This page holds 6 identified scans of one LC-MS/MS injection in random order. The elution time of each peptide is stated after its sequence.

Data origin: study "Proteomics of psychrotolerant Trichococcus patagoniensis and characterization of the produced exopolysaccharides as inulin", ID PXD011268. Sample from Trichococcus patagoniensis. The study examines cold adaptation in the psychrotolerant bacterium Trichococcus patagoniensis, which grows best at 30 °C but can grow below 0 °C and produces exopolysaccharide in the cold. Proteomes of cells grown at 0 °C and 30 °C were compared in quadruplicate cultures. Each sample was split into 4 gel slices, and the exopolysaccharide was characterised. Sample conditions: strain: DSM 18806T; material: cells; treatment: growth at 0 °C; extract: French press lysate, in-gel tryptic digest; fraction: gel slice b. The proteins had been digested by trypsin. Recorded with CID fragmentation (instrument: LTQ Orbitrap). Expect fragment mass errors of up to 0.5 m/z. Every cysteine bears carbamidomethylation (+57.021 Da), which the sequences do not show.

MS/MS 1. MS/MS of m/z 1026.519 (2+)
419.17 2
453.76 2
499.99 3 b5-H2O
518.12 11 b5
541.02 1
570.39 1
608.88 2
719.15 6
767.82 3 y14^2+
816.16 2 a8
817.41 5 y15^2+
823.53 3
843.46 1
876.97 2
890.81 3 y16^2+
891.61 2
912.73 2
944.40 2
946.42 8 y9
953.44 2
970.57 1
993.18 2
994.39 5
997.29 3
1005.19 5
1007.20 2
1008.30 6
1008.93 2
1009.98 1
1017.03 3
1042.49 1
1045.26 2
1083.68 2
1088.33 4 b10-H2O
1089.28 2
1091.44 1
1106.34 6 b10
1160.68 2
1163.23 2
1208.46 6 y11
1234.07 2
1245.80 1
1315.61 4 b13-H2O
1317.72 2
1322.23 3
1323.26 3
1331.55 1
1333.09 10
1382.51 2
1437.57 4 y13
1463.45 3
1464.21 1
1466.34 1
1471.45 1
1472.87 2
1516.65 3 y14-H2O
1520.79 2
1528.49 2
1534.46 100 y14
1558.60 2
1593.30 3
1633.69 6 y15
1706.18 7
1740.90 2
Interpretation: ASIM[Oxidation]VPNDYVGAVMEIAQK
Confidence: very high, 99%
tR = 46.0 min

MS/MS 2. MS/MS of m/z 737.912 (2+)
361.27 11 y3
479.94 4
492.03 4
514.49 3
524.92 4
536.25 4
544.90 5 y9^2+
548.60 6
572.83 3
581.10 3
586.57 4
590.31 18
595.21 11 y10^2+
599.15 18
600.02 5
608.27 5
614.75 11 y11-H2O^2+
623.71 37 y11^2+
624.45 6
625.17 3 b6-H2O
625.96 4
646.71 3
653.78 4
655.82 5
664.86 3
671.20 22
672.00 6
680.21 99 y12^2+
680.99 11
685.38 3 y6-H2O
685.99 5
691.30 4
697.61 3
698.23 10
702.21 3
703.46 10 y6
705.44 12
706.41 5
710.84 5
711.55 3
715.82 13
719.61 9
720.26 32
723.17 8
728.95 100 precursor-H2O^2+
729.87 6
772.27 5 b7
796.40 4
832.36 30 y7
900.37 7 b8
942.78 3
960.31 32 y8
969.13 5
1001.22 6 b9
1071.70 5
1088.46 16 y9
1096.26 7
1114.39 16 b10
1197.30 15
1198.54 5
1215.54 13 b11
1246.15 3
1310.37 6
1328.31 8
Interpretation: DLGTQKEQTITIK
Confidence: very high, 99%
tR = 19.5 min

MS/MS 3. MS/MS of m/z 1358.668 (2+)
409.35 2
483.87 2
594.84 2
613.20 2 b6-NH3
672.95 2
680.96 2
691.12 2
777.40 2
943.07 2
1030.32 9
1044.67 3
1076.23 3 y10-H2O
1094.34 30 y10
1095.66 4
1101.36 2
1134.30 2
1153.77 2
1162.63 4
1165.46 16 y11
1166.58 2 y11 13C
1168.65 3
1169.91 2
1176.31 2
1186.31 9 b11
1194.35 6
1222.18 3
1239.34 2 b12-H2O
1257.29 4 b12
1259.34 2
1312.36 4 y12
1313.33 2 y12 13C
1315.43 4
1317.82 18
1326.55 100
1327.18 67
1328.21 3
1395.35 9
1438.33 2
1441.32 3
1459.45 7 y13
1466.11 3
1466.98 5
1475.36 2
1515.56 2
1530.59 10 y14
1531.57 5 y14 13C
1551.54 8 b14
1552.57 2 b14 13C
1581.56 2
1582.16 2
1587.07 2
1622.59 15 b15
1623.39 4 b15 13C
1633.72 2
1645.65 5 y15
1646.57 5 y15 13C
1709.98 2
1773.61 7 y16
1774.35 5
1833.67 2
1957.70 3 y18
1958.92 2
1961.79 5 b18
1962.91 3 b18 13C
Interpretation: SLEGNEEALKDAFFAPLEFGTAGM[Oxidation]R
Confidence: high, 90%
tR = 54.0 min

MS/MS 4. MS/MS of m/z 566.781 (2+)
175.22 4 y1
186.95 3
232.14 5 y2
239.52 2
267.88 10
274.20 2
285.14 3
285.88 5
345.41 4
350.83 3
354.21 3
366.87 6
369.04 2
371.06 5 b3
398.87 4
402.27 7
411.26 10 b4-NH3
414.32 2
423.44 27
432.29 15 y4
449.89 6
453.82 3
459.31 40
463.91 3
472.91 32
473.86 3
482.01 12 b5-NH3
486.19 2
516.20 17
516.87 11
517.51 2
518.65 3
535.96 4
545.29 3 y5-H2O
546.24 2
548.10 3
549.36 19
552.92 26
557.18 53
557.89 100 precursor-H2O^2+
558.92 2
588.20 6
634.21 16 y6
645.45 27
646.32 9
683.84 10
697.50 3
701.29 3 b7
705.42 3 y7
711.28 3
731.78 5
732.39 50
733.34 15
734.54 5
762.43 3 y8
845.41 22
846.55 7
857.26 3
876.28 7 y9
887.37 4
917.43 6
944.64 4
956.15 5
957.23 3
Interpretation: QQNGAAMSLGR
Confidence: very high, 99%
tR = 15.8 min

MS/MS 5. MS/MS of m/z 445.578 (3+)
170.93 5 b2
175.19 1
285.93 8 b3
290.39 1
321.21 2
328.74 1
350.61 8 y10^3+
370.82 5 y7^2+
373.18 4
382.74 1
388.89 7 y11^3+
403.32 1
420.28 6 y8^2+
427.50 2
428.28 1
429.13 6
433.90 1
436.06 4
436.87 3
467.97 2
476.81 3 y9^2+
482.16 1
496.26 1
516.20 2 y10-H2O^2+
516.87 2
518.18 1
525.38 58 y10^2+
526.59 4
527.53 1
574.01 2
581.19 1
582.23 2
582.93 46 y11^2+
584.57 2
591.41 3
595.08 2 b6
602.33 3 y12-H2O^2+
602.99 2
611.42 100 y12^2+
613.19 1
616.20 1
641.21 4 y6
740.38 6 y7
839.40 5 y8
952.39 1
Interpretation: IGDPIVVGNTHGR
Confidence: very high, 99%
tR = 19.3 min

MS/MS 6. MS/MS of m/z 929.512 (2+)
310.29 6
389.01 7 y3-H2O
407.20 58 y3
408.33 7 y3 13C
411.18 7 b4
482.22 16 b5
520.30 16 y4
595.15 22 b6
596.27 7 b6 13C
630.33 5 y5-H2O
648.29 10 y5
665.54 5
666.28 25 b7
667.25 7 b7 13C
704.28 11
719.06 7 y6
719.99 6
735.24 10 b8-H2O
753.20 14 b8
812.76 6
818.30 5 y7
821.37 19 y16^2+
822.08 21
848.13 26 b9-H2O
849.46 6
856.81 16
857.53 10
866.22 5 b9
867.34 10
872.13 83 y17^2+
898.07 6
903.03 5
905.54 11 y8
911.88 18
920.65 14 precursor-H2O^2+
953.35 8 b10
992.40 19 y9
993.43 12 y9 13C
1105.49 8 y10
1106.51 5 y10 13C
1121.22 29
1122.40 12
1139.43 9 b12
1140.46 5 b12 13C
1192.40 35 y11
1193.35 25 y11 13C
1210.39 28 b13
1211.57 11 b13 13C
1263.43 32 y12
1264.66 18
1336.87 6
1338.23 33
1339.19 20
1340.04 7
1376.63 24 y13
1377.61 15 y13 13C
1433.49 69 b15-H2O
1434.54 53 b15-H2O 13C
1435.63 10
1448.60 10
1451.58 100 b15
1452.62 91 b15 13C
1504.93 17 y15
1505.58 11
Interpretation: DTHGALASLSSVAKIPYK
Confidence: very high, 99%
tR = 34.1 min